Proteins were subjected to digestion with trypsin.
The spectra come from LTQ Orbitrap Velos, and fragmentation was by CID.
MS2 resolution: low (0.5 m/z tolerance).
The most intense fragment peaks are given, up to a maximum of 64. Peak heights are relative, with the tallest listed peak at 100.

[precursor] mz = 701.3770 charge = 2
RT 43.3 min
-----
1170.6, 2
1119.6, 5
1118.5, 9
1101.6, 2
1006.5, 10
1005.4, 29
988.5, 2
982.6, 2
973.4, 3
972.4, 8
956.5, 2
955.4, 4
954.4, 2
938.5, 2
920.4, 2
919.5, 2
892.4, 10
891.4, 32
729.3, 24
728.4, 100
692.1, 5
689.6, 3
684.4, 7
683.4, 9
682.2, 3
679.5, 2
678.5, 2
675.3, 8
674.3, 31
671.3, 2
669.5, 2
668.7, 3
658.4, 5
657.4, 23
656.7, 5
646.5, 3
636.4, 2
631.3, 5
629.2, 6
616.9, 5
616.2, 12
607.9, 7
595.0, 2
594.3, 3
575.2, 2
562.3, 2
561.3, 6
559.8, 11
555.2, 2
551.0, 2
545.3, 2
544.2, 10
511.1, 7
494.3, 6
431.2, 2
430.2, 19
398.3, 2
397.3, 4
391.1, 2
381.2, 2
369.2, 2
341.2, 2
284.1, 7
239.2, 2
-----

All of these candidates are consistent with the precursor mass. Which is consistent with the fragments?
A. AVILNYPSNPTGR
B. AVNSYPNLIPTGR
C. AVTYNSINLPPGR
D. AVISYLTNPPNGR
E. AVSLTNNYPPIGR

AVILNYPSNPTGR, option A.

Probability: 99%
Peak annotations:
| m/z | ion |
|---|---|
| 728.4 | y7 |
| 891.4 | y8 |
| 674.3 | b6 |
| 1005.4 | y9 |
| 729.3 | y7 isotope |
| 430.2 | y4 |
| 616.2 | y11^2 |
| 559.8 | y10^2 |
| 1006.5 | y9 isotope |
| 892.4 | y8 isotope |
| 544.2 | y5 |
| 1118.5 | y10 |
| 972.4 | b9 |
| 675.3 | b6 isotope |
| 284.1 | b3 |
| 494.3 | b5-NH3 |
| 1119.6 | y10 isotope |
| 631.3 | y6 |
| 955.4 | b9-NH3 |
| 397.3 | b4 |
| 973.4 | b9 isotope |
| 369.2 | a4 |
| 431.2 | y4 isotope |
| 988.5 | y9-NH3 |
| 1170.6 | b11 |
| 545.3 | y5 isotope |
| 956.5 | b9-NH3 isotope |